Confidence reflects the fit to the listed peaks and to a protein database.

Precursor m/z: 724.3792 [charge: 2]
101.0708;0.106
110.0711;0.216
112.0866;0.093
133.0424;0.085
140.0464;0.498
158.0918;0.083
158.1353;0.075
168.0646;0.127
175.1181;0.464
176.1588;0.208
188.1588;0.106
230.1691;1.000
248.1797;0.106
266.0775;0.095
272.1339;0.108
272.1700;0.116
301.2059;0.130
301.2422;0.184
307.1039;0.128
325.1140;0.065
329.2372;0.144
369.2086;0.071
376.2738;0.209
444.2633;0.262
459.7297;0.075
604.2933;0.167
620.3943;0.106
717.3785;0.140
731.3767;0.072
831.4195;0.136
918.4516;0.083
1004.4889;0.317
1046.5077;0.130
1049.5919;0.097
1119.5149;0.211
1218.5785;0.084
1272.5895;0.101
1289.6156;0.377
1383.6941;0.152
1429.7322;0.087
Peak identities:
y1 +R	175.1181
y6	731.3767
y8 +C[Carbamidomethyl]I	1004.4889
y9 +D	1119.5149
b1 +[TMT6plex]-V	329.2372
b2 +D	444.2633
b3 +C[Carbamidomethyl]	604.2933
b4 +I	717.3785
b5 +N	831.4195
b6 +S	918.4516
b7 +Q	1046.5077
y1-NH3	158.0918
y2-NH3	272.1339
a1	301.2422
immonium Q	101.0708
immonium R-NH3	112.0866
immonium C(cam)	133.0424
tag ion	230.1691
Candidates, best first:
  [TMT6plex]-VDC[Carbamidomethyl]INSQLNR (very strong)
Modified residues: a TMT 6/10/11-plex tag on the N-terminus and carbamidomethylation on C3
Elemental formula: C56[13C]4H103N18[15N]O20S
Theoretical neutral mass: 1446.7452 Da
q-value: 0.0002
Protein match: Transient receptor potential cation channel subfamily M member-like 2 (TRPM2, A7T1N0)
Position in protein: 1195-1204
Organism: Nematostella vectensis
Observed mass: 1446.744 Da

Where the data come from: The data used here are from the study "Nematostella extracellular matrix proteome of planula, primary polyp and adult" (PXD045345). Source species: Nematostella vectensis. The sample: material: decellularized mesoglea (extracellular matrix). Peptides were generated by digestion with trypsin. Spectra were acquired on Q Exactive.